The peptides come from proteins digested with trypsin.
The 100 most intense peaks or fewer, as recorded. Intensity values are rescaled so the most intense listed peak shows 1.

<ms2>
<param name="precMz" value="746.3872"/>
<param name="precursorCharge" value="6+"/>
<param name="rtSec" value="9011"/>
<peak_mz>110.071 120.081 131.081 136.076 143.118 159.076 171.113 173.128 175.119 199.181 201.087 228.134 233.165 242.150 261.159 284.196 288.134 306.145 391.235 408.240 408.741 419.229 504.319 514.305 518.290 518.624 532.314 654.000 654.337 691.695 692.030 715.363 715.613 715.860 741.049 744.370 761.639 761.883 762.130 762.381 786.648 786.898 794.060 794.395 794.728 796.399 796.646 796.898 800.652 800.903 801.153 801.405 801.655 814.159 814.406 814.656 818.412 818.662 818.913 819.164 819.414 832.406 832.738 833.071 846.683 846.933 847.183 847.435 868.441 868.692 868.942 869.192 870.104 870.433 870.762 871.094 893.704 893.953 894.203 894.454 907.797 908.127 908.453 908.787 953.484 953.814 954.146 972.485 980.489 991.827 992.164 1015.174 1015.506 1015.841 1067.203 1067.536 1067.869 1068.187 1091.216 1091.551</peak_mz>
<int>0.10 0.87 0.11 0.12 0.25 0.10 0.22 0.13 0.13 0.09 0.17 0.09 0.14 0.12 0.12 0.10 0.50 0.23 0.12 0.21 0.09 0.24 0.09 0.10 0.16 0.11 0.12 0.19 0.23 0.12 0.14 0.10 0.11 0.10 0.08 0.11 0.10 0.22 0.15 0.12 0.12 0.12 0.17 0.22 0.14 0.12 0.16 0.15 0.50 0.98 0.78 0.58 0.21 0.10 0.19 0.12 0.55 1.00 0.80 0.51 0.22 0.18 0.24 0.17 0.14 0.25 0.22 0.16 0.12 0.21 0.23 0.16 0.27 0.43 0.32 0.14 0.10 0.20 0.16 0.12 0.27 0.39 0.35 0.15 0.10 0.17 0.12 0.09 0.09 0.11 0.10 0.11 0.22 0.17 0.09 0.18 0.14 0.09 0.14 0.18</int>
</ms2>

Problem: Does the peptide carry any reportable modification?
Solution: Reportable modification: yes; carbamidomethylation on C22.

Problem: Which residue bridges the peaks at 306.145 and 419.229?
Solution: The interval measures 113.084 and matches leucine or isoleucine (L/I), residue mass 113.084.

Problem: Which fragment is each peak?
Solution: y(1) +R = 175.119, y(6)++ = 408.240, y(12)+++ = 518.290, y(15)++ +YED = 980.489, y(15)+++ = 654.000, y(16)+++ +I = 691.695, y(18)+++ +C[+57.0215]F = 794.060, y(19)+++ +D = 832.406, y(20)+++ +L = 870.104, y(21)+++ +L = 907.797, y(22)+++ +H = 953.484, y(24)+++ +AN = 1015.174, y(26)+++ +GV = 1067.203, b(2) +GT = 159.076, b(3) +F = 306.145, b(4) +L = 419.229, b(5) +L = 532.314, b(3)-H2O = 288.134, b(5)-H2O = 514.305, a(2) = 131.081, a(4) = 391.235, a(5) = 504.319, internal AGV = 228.134, internal GLA = 242.150, internal LLG = 284.196, imm(H) = 110.071, imm(F) = 120.081, imm(Y) = 136.076, y(6)++ isotope = 408.741, y(12)+++ isotope = 518.624, y(15)+++ isotope = 654.337, y(16)+++ isotope = 692.030, y(18)+++ isotope = 794.395, y(18)+++ 2nd isotope = 794.728, y(19)+++ isotope = 832.738, y(19)+++ 2nd isotope = 833.071, y(20)+++ isotope = 870.433, y(20)+++ 2nd isotope = 870.762, y(20)+++ 3rd isotope = 871.094, y(21)+++ isotope = 908.127, y(21)+++ 2nd isotope = 908.453, y(21)+++ 3rd isotope = 908.787, y(22)+++ isotope = 953.814, y(22)+++ 2nd isotope = 954.146, y(24)+++ isotope = 1015.506, y(24)+++ 2nd isotope = 1015.841, y(26)+++ isotope = 1067.536, y(26)+++ 2nd isotope = 1067.869

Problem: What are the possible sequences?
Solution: GTFLLGLAETSLAGVANHLLDC[+57.0215]FIYEDQIRPQDREELLR
Reliability: high

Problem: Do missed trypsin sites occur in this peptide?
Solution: Total missed: 1 (after R34).

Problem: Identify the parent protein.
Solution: Band 3 anion transport protein (Slc4a1, P04919), residues 131 to 169.